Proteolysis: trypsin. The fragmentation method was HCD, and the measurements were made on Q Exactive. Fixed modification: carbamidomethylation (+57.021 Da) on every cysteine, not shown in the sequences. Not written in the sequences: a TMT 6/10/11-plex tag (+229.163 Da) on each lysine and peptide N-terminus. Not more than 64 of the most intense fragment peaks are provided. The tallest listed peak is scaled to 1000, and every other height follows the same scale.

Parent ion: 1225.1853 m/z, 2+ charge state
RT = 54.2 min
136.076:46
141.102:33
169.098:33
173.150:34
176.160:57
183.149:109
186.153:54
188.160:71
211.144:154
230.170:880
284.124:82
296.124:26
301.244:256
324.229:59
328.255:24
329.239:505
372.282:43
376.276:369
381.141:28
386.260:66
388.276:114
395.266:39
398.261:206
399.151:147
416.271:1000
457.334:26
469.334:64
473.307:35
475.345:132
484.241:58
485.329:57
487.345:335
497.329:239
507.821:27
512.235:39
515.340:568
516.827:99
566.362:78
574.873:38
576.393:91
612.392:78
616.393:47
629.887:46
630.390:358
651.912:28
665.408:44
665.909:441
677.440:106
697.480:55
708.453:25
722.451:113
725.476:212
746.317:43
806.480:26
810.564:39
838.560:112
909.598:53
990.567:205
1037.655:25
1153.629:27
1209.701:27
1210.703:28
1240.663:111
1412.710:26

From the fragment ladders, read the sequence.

Precursor m/z 1225.1853, charge 2+, neutral mass 2448.356 Da.

y-ion series, C-terminus onward, starting at 19.018 (water plus a proton):
y1 376.276: +357.258 = K(+229.16)
y2 475.345: +99.069 = V
y3 576.393: +101.048 = T
y4 677.440: +101.047 = T
y5 806.480: +129.040 = E
y7 990.567: +184.087 = tentatively P + S, order unknown
y8 1153.629: +163.062 = Y
y9 1240.663: +87.034 = S
y11 1412.710: +172.047 = tentatively D + G, order unknown
Subtracting the last y ion from MH+: 1036.65 = an unresolved gap

b series (read from the N-terminus; start 1.007, a proton):
b1 329.239: +328.232 = V with the terminal +229.16
b2 416.271: +87.032 = S
b3 515.340: +99.069 = V
b4 612.392: +97.052 = P
b5 725.476: +113.084 = L/I
b6 838.560: +113.084 = L/I
b7 909.598: +71.038 = A
b8 1037.655: +128.057 = Q
b10 1209.701: +172.046 = tentatively D + G, order unknown

Together the steps give VSVPLLAQ[172.046 Da]SY[184.087 Da]ETTVK, with each open stretch written as its mass. L stands for leucine or isoleucine, which have the same mass.

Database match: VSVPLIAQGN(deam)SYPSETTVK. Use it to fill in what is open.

GN(deam) accounts for the 172.046 gap (calc. 172.048).
PS accounts for the 184.087 gap (calc. 184.085).
Peptide mass: 2448.352 Da (calculated).

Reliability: near certain
Fragment annotation: [(136.08, "immonium Y"), (183.15, "int. PL-28"), (211.14, "int. PL"), (230.17, "cleaved tag"), (301.24, "a1"), (324.23, "int. PLI"), (329.24, "b1"), (376.28, "y1"), (388.28, "a2"), (395.27, "int. PLIA"), (398.26, "b2-18"), (416.27, "b2"), (457.33, "y2-18"), (475.35, "y2"), (487.35, "a3"), (497.33, "b3-18"), (515.34, "b3"), (576.39, "y3"), (612.39, "b4"), (677.44, "y4"), (697.48, "a5"), (725.48, "b5"), (806.48, "y5"), (810.56, "a6"), (838.56, "b6"), (909.60, "b7"), (990.57, "y7"), (1037.66, "b8"), (1153.63, "y8"), (1209.70, "b10"), (1210.70, "b10 iso1"), (1240.66, "y9"), (1412.71, "y11")]